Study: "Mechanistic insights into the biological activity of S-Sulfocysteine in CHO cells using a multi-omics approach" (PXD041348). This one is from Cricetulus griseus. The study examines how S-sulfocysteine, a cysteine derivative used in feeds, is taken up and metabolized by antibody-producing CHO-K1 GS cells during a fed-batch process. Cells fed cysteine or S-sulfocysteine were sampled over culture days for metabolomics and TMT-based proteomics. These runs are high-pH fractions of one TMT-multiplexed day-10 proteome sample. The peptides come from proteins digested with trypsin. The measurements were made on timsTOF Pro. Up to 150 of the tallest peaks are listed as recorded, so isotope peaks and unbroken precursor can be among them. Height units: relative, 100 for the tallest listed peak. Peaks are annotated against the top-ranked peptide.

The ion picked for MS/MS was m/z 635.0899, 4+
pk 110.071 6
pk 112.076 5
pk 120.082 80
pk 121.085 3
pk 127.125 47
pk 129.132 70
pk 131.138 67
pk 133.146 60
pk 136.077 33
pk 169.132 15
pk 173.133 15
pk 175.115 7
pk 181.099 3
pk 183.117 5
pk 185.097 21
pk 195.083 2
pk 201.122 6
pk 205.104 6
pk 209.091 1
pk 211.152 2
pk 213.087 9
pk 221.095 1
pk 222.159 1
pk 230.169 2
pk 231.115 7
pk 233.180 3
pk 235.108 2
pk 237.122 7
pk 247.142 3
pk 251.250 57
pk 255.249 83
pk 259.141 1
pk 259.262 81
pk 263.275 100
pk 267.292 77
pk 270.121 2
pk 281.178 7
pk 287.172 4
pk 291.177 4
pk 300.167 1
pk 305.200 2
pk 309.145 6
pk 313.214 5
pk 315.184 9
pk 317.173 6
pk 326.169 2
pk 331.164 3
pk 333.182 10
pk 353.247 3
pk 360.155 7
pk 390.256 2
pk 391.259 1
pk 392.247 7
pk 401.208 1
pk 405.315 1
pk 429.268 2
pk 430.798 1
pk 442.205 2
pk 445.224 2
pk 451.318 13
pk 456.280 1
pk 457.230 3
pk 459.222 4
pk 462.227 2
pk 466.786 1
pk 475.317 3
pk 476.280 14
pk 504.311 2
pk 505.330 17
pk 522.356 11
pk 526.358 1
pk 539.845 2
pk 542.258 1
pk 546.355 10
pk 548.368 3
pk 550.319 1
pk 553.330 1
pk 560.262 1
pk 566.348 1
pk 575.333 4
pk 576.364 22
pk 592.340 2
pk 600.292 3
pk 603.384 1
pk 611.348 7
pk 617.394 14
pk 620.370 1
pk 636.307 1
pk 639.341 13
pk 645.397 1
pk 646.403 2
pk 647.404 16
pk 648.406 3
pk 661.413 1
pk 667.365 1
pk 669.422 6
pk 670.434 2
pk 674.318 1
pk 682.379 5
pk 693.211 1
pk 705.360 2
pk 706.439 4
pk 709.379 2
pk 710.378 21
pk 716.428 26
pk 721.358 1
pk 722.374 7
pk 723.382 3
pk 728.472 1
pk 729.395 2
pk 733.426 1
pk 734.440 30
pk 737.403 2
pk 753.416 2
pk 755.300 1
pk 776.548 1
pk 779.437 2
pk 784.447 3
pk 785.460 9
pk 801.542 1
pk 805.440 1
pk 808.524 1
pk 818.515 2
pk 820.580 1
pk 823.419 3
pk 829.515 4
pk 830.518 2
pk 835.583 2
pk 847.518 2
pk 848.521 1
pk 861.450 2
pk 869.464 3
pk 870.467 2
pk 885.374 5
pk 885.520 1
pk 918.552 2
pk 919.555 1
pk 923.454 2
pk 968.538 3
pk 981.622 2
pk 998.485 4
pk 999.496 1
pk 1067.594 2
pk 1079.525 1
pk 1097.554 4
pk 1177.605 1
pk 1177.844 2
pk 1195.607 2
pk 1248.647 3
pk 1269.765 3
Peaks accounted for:
m/z 120.08: immonium F
m/z 129.13: tag reporter
m/z 131.14: tag reporter
m/z 133.15: tag reporter
m/z 127.13: tag reporter
m/z 734.44: b5
m/z 716.43: b5-H2O
m/z 576.36: b3
m/z 505.33: b2
m/z 647.40: b4
m/z 451.32: y1
m/z 522.36: y2
m/z 392.25: b1
m/z 360.16: internal-PDF
m/z 669.42: y3
m/z 459.22: internal-PDFV
m/z 706.44: a5
m/z 829.52: b6-H2O
m/z 121.09: immonium F 13C
m/z 784.45: y4
m/z 548.37: a3
m/z 968.54: y6-CH4SO
m/z 648.41: b4 13C
m/z 830.52: b6-H2O 13C
m/z 847.52: b6
m/z 918.55: b7
m/z 848.52: b6 13C
m/z 919.56: b7 13C
Possible sequences:
1. [TMTpro]-SLAASLAEPDFVM[Oxidation]TDFAK[TMTpro] (secure, 99%)
Precursor mass error: -3.0 ppm | Intensity explained: 38% | Cleavages seen: 11 of 17 | Source protein: Ubiquitin-like modifier-activating enzyme 1 (Uba1, G3IBG3) | Organism: Cricetulus griseus | Observed mass: 2536.330 Da
Likely interfering peptide: [TMTpro]-NGYAPVEFFLEGTR, 3+, precursor 635.33. Ions: y4 462.23, b2 476.28, b3 639.34, b4 710.38, y8 998.49, y9 1097.55